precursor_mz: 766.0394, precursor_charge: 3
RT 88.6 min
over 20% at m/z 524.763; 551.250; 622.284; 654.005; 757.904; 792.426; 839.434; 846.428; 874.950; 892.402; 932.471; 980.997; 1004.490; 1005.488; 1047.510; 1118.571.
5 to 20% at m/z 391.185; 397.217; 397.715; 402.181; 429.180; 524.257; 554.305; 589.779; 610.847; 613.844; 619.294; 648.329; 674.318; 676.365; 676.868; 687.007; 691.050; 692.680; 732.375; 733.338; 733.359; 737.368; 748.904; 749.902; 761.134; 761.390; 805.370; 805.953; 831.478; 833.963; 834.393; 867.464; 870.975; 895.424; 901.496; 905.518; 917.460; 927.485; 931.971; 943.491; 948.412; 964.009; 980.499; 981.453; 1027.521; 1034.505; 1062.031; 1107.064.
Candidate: NVLKDEFANM[+15.9949]LISWDIDEK - probable
Theoretical neutral mass: 2295.1093 Da; Mass error: -5.6 ppm; Share of listed intensity explained: 28%; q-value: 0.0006; Source protein: EF-hand domain-containing protein (EDS130_LOCUS7096, A0A814GRF2); Protein positions: 128-146; Order not shown by the fragments: N1-F7, N9-M10, D15-I16, D17-K19
Marked peaks: 391.185 -> y3; 589.779 -> b10++; 619.294 -> y5; 737.368 -> b13-H2O++; 805.370 -> y6; 846.428 -> b7; 892.402 -> y7; 917.460 -> b8; 1005.488 -> y8; 1118.571 -> y9

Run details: Organism(s): Adineta vaga. Sample conditions: material: whole animal soluble protein extract. Cleavage enzyme: trypsin. Run on timsTOF Pro.